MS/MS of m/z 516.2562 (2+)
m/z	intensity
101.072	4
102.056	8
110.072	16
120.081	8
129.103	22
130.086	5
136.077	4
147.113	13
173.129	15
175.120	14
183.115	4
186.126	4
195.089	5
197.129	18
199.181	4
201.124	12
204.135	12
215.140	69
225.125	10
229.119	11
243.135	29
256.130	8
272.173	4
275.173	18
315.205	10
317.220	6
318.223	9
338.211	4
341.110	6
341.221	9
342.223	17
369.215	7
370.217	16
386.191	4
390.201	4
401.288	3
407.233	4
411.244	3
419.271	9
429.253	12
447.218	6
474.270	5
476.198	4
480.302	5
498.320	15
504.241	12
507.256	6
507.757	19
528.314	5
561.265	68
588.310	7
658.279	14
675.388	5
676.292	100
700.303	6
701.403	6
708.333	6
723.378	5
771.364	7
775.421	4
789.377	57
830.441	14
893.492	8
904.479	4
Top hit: ELLDGGGDAGK
Certainty: 0.99
Modifications: none; Chemical formula: C42H70N12O18; Theoretical neutral mass: 1030.4931 Da; Error: +4.6 ppm; Protein: YicC family protein (DVU_0898, Q72DN1); Taxon: Nitratidesulfovibrio vulgaris; Measured neutral mass: 1030.498 Da; Order not fixed by the main ion series: E1-L2
Labelled peaks:
102.056 a1
129.103 y1-H2O
130.086 y1-NH3
147.113 y1
186.126 y2-H2O
201.124 int. LD-CO
204.135 y2
215.140 a2
225.125 b2-H2O
229.119 int. LD
243.135 b2
275.173 y3
338.211 b3-H2O
386.191 y9-H2O++
390.201 y4
447.218 y5
504.241 y6
507.256 p-H2O++
561.265 y7
658.279 y8-H2O
676.292 y8
771.364 y9-H2O
789.377 y9

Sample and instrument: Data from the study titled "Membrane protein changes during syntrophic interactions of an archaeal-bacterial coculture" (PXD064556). Species listed for the study: Nitratidesulfovibrio vulgaris str. Hildenborough and Methanococcus maripaludis S2. Conditions of this sample: material: whole cells; medium: CCMA medium, anaerobic, 37 °C; time: stationary phase. The protease used was trypsin. These are HCD spectra acquired on Orbitrap Exploris 480.